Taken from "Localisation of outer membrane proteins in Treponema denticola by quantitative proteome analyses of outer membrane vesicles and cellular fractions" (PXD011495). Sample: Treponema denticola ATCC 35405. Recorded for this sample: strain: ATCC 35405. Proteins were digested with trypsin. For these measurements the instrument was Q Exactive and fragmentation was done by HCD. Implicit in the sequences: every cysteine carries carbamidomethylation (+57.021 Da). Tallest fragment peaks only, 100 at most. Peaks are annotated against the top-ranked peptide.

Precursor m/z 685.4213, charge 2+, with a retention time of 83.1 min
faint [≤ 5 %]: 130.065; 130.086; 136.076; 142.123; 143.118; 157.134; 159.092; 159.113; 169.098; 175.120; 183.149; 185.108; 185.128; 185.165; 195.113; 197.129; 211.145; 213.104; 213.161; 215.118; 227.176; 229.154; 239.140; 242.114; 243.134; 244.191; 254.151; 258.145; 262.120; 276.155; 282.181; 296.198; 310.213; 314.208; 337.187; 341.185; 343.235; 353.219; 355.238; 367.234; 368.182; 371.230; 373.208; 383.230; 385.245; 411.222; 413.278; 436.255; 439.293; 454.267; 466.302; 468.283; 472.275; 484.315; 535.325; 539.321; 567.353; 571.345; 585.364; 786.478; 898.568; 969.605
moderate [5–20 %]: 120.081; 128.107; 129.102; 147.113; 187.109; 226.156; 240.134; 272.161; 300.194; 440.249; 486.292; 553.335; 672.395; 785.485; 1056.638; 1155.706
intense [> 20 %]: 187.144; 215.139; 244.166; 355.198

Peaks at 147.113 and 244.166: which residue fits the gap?
The residue mass of proline (P) is 97.053, which matches the gap of 97.053.

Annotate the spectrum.
147.113 y1 +K; 244.166 y2 +P; 373.208 y3 +E; 486.292 y4 +L; 672.395 y6 +SV; 898.568 y8 +LL; 969.605 y9 +A; 1056.638 y10 +S; 1155.706 y11 +V; 215.139 b2 +TI; 314.208 b3 +V; 472.275 b5 +SA; 585.364 b6 +L; 785.485 b8 +LS; 129.102 y1-H2O; 130.086 y1-NH3; 226.156 y2-H2O; 355.198 y3-H2O; 468.283 y4-H2O; 197.129 b2-H2O; 296.198 b3-H2O; 383.230 b4-H2O; 454.267 b5-H2O; 567.353 b6-H2O; 187.144 a2; 157.134 int(AL-CO); 159.113 int(VS-CO); 169.098 int(VS-H2O); 185.128 int(AL); 185.165 int(IV-CO); 187.109 int(VS); 213.161 int(IV); 227.176 int(LL); 240.134 int(VSA-H2O); 243.134 int(LE); 254.151 int(SAL-H2O); 258.145 int(VSA); 272.161 int(SAL); 282.181 int(IVS-H2O); 300.194 int(IVS); 371.230 int(IVSA); 385.245 int(SALL); 413.278 int(LLSV)

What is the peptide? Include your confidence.
TIVSALLSVLEPK
Confidence: almost certain, 99%

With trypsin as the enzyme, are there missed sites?
None.